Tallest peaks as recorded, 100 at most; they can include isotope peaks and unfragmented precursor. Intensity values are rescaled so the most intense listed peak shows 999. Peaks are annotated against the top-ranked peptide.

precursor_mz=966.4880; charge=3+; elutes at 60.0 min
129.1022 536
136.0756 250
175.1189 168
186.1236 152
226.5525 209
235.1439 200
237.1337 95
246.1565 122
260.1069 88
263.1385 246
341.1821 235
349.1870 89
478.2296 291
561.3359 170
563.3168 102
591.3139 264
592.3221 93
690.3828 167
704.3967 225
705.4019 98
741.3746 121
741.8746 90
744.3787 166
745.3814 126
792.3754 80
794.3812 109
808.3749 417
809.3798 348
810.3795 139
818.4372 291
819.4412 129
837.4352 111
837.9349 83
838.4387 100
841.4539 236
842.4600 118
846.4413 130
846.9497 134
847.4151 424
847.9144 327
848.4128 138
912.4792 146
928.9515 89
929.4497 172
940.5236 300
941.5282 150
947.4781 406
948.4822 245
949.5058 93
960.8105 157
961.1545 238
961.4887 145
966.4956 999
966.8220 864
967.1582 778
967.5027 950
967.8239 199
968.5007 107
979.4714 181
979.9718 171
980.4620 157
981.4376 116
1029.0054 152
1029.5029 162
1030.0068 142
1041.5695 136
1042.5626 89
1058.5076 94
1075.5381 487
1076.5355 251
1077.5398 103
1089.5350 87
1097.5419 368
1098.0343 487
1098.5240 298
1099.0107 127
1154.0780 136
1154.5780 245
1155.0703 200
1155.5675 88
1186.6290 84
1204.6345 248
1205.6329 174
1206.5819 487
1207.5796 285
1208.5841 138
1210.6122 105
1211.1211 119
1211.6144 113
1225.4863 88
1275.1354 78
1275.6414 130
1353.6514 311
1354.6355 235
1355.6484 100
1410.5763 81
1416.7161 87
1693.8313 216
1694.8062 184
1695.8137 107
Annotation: 175.1189 y1+, 246.1565 y2+, 561.3359 y5+, 690.3828 y6+, 818.4372 y7+, 947.4781 y8+, 1075.5381 y9+, 1206.5819 y10+, 1353.6514 y11+, 741.3746 y12++, 1693.8313 y14+, 847.4151 y14++, 928.9515 y15++, 979.4714 y16++, 1029.0054 y17++, 1097.5419 y18++, 1154.0780 y19++, 1210.6122 y20++, 1275.1354 y21++, 349.1870 b3+, 478.2296 b4+, 591.3139 b5+, 704.3967 b6+, 841.4539 b7+, 940.5236 b8+, 1041.5695 b9+, 1204.6345 b10+, 1416.7161 b12+, 846.4413 b14++, 1058.5076 y9-NH3+, 1186.6290 b10-H2O+, 837.4352 b14-H2O++, 563.3168 a5+, 960.8105 p-NH3+++, 186.1236 internal GK, 237.1337 internal HV, 260.1069 internal MQ, 341.1821 internal PDK, 136.0756 immonium Y, 592.3221 b5+ iso1, 705.4019 b6+ iso1, 741.8746 y12++ iso1, 819.4412 y7+ iso1, 837.9349 b14-H2O++ iso1, 838.4387 b14-H2O++ iso2, 842.4600 b7+ iso1, 846.9497 b14++ iso1, 847.9144 y14++ iso1, 848.4128 y14++ iso2, 929.4497 y15++ iso1, 941.5282 b8+ iso1, 948.4822 y8+ iso1, 979.9718 y16++ iso1, 1029.5029 y17++ iso1, 1030.0068 y17++ iso2, 1076.5355 y9+ iso1, 1077.5398 y9+ iso2, 1098.0343 y18++ iso1, 1154.5780 y19++ iso1, 1155.0703 y19++ iso2, 1155.5675 y19++ iso3, 1205.6329 b10+ iso1, 1207.5796 y10+ iso1, 1208.5841 y10+ iso2, 1211.1211 y20++ iso1, 1211.6144 y20++ iso2, 1275.6414 y21++ iso1
Proposed peptide: YGKEIIHVTYPDKFMQEQETTIAR
Estimated confidence: 99%
Chemical formula: C130H201N33O40S | Calculated mass: 2896.4429 Da | Matched intensity: 59% | Cleavages seen: 18 of 23 | Taxon: Fervidobacterium pennivorans | Stretches of unproven order: Y1-K3, P11-D12, T20-I22

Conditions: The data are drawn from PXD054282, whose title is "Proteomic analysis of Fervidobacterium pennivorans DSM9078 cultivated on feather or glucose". Sample species: Fervidobacterium pennivorans DSM 9078. The sample: strain: DSM 9078; genome: CP003260. Proteins were subjected to digestion with trypsin. MS instrument: Orbitrap Exploris 480.